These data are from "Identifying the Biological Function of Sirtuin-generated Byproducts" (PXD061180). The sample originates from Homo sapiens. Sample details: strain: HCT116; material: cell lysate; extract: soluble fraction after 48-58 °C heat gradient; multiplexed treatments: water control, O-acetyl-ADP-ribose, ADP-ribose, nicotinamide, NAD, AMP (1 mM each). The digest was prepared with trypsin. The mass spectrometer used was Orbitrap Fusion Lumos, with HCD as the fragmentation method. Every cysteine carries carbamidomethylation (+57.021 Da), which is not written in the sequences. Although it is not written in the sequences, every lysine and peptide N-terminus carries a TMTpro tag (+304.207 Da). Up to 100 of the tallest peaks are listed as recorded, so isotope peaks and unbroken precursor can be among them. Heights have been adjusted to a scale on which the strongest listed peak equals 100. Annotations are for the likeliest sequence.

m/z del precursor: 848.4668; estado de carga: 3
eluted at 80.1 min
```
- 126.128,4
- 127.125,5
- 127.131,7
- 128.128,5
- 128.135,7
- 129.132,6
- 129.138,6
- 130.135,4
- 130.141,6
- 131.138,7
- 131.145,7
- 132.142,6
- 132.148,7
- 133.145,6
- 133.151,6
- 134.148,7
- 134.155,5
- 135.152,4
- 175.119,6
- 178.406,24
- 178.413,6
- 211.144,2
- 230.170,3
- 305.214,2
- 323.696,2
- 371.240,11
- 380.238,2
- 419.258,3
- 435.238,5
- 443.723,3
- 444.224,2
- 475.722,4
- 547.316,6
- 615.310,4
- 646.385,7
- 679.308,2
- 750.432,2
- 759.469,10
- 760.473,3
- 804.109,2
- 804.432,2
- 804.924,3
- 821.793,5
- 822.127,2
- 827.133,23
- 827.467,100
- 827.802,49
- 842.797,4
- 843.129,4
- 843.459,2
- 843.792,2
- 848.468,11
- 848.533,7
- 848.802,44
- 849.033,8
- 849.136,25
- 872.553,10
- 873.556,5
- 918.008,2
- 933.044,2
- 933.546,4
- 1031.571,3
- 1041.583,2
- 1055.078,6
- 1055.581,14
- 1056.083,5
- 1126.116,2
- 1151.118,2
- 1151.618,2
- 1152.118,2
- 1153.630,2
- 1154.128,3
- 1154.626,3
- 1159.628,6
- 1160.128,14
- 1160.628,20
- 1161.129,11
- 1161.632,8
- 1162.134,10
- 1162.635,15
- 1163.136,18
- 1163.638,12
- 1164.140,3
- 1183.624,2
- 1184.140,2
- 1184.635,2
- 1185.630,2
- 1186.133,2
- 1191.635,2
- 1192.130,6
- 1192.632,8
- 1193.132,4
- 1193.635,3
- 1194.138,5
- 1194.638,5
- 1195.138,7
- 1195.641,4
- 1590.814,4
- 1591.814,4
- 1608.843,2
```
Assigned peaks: 827.133 [precursor-CH4SO^3+] | 848.468 [precursor^3+] | 371.240 [y3-CH4SO] | 759.469 [b4] | 872.553 [b5] | 131.145 [reporter ion] | 646.385 [b3] | 132.148 [reporter ion] | 128.135 [reporter ion] | 134.148 [reporter ion] | 131.138 [reporter ion] | 127.131 [reporter ion] | 133.151 [reporter ion] | 129.138 [reporter ion] | 175.119 [y1] | 130.141 [reporter ion] | 129.132 [reporter ion] | 132.142 [reporter ion] | 133.145 [reporter ion] | 547.316 [b2] | 1055.078 [b16^2+] | 128.128 [reporter ion] | 435.238 [y3] | 127.125 [reporter ion] | 134.155 [reporter ion] | 873.556 [b5 isotope] | 135.152 [reporter ion] | 842.797 [precursor-NH3^3+] | 843.129 [precursor-NH3^3+ isotope] | 933.546 [b14^2+ isotope] | 475.722 [y7^2+] | 126.128 [reporter ion] | 615.310 [y5-CH4SO] | 130.135 [reporter ion] | 419.258 [b1] | 443.723 [y7-CH4SO^2+] | 760.473 [b4 isotope] | 933.044 [b14^2+] | 444.224 [y7-CH4SO^2+ isotope] | 843.792 [precursor-NH3^3+ 3rd isotope] | 679.308 [y5] | 843.459 [precursor-NH3^3+ 2nd isotope] | 305.214 [tag ion]
Peptide call: NQVIIPLVLSPDRDEDLM[Oxidation]R
Confidence: 99%
Modifications: oxidation on M18
Elemental formula: C104[13C]7H188N28[15N]2O35S
Theoretical neutral mass: 2542.3750 Da
Share of listed intensity explained: 32%
Backbone bonds with an ion: 9 of 18
Protein's organism: Homo sapiens
Neutral mass: 2542.379 Da